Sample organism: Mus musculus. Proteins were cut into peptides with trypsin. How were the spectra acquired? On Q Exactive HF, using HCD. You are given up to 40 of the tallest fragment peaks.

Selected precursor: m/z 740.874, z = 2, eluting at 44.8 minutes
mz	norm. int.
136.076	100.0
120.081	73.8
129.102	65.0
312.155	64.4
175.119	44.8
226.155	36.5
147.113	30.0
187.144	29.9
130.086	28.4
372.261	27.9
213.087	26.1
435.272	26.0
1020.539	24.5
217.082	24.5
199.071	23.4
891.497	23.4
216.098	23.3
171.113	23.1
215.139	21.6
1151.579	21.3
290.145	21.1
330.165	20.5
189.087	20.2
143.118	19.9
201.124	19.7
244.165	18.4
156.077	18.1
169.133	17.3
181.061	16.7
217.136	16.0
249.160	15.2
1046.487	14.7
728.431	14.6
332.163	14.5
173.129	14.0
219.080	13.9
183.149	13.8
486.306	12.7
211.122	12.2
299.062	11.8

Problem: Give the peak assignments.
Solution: 129.102: y1-H2O, 130.086: y1-NH3, 136.076: imm(Y), 147.113: y1, 187.144: internal-TL-CO, 189.087: a2, 199.071: b2-H2O, 215.139: internal-TL, 217.082: b2, 226.155: internal-PK, 312.155: b3-H2O, 330.165: b3, 372.261: y3, 486.306: y4, 728.431: y6, 891.497: y7, 1020.539: y8, 1151.579: y9

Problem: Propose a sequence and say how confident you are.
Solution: DTLMEYLENPKK
How sure: high

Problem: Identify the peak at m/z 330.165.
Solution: The ion at m/z 330.165 is b3, corresponding to the first 3 residues (DTL), charge 1+.